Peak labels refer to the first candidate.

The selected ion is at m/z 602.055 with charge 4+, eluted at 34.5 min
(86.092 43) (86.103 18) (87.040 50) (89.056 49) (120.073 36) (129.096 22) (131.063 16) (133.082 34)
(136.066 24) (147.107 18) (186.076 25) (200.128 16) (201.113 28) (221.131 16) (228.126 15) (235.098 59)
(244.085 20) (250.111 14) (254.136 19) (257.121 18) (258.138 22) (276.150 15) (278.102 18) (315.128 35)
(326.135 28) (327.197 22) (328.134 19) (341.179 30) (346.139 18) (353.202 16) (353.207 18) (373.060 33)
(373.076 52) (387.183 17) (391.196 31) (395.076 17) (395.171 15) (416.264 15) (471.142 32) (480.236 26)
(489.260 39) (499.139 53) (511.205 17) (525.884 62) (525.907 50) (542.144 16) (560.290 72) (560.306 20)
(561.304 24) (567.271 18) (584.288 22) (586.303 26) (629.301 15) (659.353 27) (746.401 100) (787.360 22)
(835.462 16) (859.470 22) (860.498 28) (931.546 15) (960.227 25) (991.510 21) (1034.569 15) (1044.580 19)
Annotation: b3 257.12, y2 276.15, y4 489.26, y5 560.31, y7 746.40, b9 787.36, y10 1044.58
Putative peptide: NAASLSADGALNLYNALSVAVNEK (probable, 90%)
Modifications: none; Chemical formula: C103H169N29O37; Calculated mass: 2404.2234 Da; Bond coverage: 7 of 23; Residues the ladder does not order: N1-A3, S4-G9, A10-Y14, N15-L17, S18-V19, V21-N22, E23-K24

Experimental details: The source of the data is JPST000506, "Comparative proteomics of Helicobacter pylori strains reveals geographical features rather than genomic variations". Recorded for this sample: organism: Helicobacter pylori. Digestion was done with trypsin.